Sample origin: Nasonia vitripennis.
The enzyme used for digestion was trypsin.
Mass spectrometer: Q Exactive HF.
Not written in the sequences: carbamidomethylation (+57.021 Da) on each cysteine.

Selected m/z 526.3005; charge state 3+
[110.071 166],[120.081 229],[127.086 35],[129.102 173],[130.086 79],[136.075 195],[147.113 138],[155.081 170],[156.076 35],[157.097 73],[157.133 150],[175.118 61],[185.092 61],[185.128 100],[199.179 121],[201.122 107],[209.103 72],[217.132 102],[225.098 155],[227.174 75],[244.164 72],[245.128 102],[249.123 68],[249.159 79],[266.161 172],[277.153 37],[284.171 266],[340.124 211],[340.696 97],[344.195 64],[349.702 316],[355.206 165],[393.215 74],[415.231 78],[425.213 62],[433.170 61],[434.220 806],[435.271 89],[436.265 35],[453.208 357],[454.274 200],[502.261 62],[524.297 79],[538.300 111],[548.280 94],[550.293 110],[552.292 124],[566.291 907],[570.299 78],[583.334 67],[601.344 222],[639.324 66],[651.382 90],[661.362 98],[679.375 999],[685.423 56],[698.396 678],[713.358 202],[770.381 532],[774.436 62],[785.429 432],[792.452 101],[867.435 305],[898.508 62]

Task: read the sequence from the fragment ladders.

The precursor at m/z 526.3005, charge 3+, has a neutral mass of 1575.880 Da.

y ladder (C-terminus first), start = water + proton (19.018):
y1 147.113: +128.095 = K
y2 284.171: +137.058 = H
y3 355.206: +71.035 = A
y4 454.274: +99.068 = V
y5 601.344: +147.070 = F
y6 698.396: +97.052 = P
y7 785.429: +87.033 = S
y8 898.508: +113.079 = L/I
From the last y ion to the whole peptide (MH+): 678.38 = a gap, not read here

b ladder as read from the N-terminus, with a proton (1.007) as the base:
b2 225.098: +224.091 = a gap that fits H + S (order open)
b3 340.124: +115.026 = D
b4 453.208: +113.084 = L/I
b5 566.291: +113.083 = L/I
b6 679.375: +113.084 = L/I
b7 792.452: +113.077 = L/I

From these steps alone: {224.091}DLLLLSPFVAHK. Any L could be I.

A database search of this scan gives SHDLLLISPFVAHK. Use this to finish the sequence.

SH weighs 224.091, for the gap of 224.091.
The whole peptide comes to 1575.877 Da, against 1575.880 measured.

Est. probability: 0.99
Matched peaks: 679.375 b6; 566.291 b5; 698.396 y6; 785.429 y7; 453.208 b4; 349.702 y6(2+); 284.171 y2; 120.081 F immonium; 601.344 y5; 340.124 b3; 454.274 y4; 129.102 y1-H2O; 266.161 y2-H2O; 110.071 H immonium; 355.206 y3; 225.098 b2; 147.113 y1; 552.292 internal-PFVAH; 199.179 internal-LL-CO; 538.300 a5; 201.122 internal-IS; 217.132 internal-PF-CO; 245.128 internal-PF; 792.452 b7; 661.362 b6-H2O; 548.280 b5-H2O; 651.382 a6; 130.086 y1-NH3; 415.231 internal-PFVA; 227.174 internal-LL; 393.215 y7(2+); 157.097 internal-SP-CO; 209.103 internal-AH; 344.195 internal-PFV; 898.508 y8; 425.213 a4; 185.092 internal-SP; 436.265 y4-H2O
Further peaks fit a co-eluting peptide: LAPGYDIFR, charge 2, m/z 526.28; its peaks: 175.118 y1; 185.128 b2; 435.271 y3; 502.261 b5; 550.293 y4; 713.358 y5; 770.381 y6; 867.435 y7